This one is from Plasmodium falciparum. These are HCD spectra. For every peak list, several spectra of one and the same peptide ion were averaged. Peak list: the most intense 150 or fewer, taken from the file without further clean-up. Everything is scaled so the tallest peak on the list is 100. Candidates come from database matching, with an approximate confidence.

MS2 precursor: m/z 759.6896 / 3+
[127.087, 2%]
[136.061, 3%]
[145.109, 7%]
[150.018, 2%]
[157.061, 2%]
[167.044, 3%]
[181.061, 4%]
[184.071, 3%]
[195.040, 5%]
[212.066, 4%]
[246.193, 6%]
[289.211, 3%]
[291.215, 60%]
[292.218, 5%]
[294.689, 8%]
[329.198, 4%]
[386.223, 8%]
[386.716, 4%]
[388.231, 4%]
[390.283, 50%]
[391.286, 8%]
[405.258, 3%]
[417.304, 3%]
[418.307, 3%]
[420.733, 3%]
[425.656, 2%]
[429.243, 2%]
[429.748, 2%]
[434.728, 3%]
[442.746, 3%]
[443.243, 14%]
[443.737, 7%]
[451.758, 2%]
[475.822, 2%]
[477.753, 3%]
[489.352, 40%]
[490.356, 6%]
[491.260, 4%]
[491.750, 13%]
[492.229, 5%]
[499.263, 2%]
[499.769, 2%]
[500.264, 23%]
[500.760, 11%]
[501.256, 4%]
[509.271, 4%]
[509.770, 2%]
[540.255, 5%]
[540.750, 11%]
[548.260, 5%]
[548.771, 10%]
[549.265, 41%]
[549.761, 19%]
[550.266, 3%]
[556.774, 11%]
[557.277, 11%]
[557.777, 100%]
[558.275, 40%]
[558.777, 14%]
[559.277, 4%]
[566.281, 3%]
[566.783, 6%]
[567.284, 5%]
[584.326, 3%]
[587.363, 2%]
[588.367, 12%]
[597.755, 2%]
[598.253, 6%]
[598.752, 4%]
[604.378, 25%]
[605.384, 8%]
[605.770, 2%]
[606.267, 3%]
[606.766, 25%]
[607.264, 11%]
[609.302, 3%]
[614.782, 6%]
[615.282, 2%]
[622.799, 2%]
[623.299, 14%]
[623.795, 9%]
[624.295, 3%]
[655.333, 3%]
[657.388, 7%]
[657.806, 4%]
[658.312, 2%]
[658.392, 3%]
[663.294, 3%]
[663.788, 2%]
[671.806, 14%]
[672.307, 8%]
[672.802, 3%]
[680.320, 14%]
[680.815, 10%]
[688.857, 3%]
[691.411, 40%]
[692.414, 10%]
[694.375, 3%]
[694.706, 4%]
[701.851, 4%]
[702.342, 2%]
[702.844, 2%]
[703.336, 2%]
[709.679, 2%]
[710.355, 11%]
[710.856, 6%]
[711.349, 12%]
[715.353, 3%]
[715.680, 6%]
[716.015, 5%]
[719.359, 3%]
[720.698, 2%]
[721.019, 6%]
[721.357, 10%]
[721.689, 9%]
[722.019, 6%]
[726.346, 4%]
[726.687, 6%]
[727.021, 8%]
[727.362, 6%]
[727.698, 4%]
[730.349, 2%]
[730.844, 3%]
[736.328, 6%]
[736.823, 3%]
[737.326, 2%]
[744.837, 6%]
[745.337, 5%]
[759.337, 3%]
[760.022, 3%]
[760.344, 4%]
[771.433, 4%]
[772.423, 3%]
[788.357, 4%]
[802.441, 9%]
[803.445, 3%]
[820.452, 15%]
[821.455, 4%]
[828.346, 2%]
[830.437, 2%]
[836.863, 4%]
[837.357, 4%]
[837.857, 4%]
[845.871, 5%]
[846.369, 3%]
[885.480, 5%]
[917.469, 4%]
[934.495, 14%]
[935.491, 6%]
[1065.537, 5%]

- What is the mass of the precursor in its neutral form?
  The calculation (m/z − 1.00728) × 3 returns 2276.047 Da.

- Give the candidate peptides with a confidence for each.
  (+144.10)-K(+144.10)GNS(+79.97)NNNDMNESDVVK(+144.10)
Estimated confidence: confident, 99%

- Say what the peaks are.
  145.109: tag ion, 291.215: y1, 292.218: y1 M+1, 294.689: b3(2+), 329.198: b4-98(2+), 386.223: b5-98(2+), 390.283: y2, 391.286: y2 M+1, 417.304: b1, 443.243: b6-98(2+), 443.737: b6-98(2+) M+1, 489.352: y3, 490.356: y3 M+1, 492.229: b6(2+), 500.264: b7-98(2+), 500.760: b7-98(2+) M+1, 501.256: b7-98(2+) M+2, 557.777: b8-98(2+), 558.275: b8-98(2+) M+1, 558.777: b8-98(2+) M+2, 559.277: b8-98(2+) M+3, 588.367: b3, 597.755: b8-18(2+), 598.253: b8-17(2+), 598.752: b8-17(2+) M+1, 604.378: y4, 605.384: y4 M+1, 606.766: b8(2+), 607.264: b8(2+) M+1, 623.299: b9-98(2+), 623.795: b9-98(2+) M+1, 624.295: b9-98(2+) M+2, 657.388: b4-98, 658.392: b4-98 M+1, 680.320: b10-98(2+), 680.815: b10-98(2+) M+1, 691.411: y5, 692.414: y5 M+1, 744.837: b11-98(2+), 745.337: b11-98(2+) M+1, 771.433: b5-98, 788.357: b12-98(2+), 802.441: y6-18, 803.445: y6-18 M+1, 820.452: y6, 821.455: y6 M+1, 828.346: b12-18(2+), 845.871: b13-98(2+), 846.369: b13-98(2+) M+1, 885.480: b6-98, 917.469: y7-17, 934.495: y7, 935.491: y7 M+1, 1065.537: y8

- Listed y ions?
  y1, y2, y3, y4, y5, y6, y7 and y8.